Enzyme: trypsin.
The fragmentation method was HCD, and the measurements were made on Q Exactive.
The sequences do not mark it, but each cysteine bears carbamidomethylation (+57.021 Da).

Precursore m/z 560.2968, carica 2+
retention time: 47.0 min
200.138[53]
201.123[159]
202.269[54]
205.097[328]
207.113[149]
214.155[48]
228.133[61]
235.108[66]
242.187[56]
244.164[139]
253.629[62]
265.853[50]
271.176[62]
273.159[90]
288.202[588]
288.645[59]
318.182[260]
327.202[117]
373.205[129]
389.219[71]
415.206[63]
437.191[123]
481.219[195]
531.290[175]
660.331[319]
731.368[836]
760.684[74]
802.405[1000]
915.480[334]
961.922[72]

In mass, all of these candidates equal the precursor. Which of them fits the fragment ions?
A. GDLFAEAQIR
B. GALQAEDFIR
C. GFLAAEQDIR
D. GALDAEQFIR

C
Counting the matched b and y ions gives 1 for A, 1 for B, 9 for C and 1 for D.

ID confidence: 99%
Fragment ions:
205.097 → b2
271.176 → y2-NH3
288.202 → y2
318.182 → b3
389.219 → b4
531.290 → y4
660.331 → y5
731.368 → y6
802.405 → y7
915.480 → y8